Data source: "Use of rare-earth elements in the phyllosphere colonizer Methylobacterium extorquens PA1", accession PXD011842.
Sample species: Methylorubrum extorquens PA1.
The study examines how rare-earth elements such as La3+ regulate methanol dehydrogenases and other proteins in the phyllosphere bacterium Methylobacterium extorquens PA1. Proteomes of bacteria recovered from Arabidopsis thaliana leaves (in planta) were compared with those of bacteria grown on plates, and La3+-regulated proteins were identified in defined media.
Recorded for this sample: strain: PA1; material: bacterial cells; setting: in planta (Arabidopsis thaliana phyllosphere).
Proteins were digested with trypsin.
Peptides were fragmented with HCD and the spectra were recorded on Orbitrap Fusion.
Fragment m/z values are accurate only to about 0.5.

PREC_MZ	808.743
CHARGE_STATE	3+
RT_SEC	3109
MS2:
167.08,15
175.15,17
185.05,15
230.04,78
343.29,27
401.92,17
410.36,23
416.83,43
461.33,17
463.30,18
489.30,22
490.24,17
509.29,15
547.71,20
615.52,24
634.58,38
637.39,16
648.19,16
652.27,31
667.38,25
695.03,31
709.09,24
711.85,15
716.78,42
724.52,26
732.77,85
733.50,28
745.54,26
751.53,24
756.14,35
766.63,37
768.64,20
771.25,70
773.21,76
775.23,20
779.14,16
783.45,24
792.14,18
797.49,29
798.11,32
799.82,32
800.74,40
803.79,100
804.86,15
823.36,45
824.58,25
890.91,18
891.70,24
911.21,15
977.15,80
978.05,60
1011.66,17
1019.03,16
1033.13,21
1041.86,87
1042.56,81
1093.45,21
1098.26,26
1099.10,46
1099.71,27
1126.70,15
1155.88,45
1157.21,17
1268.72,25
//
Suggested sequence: NDIEGDHVIVLTTGQASDDRLR [0.99]
Matched intensity: 32%
Cleavages seen: 10 of 21
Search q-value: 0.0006
Neutral mass: 2423.207 Da
Order not shown by the fragments: G5-D6, H7-V8, V10-T13, G14-Q15, A16-L21
Annotation:
| m/z | ion |
|---|---|
| 175.15 | y1 |
| 230.04 | b2 |
| 343.29 | b3 |
| 416.83 | y7^2 |
| 509.29 | y9^2 |
| 695.03 | y19^3 |
| 716.78 | y13^2 |
| 732.77 | b14^2 or y20^3 |
| 773.21 | y14^2 |
| 890.91 | y16^2 |
| 977.15 | y18^2 |
| 1041.86 | y19^2 |
| 1098.26 | y20^2 |
| 1155.88 | y21^2 |